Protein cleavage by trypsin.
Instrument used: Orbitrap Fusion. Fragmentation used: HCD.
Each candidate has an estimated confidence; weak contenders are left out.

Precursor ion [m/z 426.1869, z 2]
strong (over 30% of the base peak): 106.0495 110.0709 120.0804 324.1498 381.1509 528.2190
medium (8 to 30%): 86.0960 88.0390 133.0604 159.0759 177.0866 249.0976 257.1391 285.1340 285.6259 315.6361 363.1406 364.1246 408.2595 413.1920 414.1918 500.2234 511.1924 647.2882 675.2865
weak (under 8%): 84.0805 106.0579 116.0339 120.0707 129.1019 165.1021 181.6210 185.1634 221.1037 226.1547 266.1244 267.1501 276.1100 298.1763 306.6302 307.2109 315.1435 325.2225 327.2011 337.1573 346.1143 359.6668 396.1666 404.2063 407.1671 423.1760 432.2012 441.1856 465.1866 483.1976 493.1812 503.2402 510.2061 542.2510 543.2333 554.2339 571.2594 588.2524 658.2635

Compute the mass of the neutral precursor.
Multiplying (m/z − 1.00728) by 2 gives a neutral mass of 850.359 Da.

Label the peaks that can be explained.
a1 88.0390 | y1 106.0495 | Imm-H 110.0709 | Imm-F 120.0804 | y2-H2O 159.0759 | y2 177.0866 | internal-HF-CO 257.1391 | internal-QH 266.1244 | internal-HF 285.1340 | y6-H2O 2+ 359.6668 | b3-H2O 363.1406 | b3-NH3 364.1246 | b3 381.1509 | internal-QHF 413.1920 | internal-HFF 432.2012 | a4 500.2234 | internal-HFFA 503.2402 | b4-H2O 510.2061 | b4-NH3 511.1924 | b4 528.2190 | a5 647.2882 | b5-NH3 658.2635 | b5 675.2865

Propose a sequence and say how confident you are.
DQHFFAS
Confidence in the match: strong

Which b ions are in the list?
b3, b4 and b5.